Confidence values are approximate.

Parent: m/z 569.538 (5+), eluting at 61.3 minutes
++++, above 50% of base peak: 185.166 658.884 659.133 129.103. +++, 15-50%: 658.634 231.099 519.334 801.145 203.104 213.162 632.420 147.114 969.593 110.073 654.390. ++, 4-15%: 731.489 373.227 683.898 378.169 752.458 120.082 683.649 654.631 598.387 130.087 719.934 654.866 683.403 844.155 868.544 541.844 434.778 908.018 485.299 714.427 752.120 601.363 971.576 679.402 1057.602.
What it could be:
1. LVTEFLAKKFDLDQLITHVLPFKK [confident, 99%]
Cleavages seen: 15 of 23
Taxon: Homo sapiens
Precursor neutral mass: 2842.654 Da
Assigned peaks:
185.166  a2+
129.103  y1-H2O+
231.099  int TE
519.334  y4+
801.145  y20+++
203.104  int TE-CO
213.162  b2+
632.420  y5+
147.114  y1+
969.593  y8+
110.073  H immonium
731.489  y6+
373.227  int PFK
378.169  int TEF
752.458  y19+++ isotope
120.082  F immonium
598.387  y10++
130.087  y1-NH3+
719.934  y12++
844.155  y21+++
868.544  y7+
541.844  y9++
434.778  y7++
485.299  y8++
714.427  y18+++
752.120  y19+++
971.576  y16++

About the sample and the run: Material from Homo sapiens was analysed. The proteins had been digested by trypsin. Precursor fragmentation: HCD.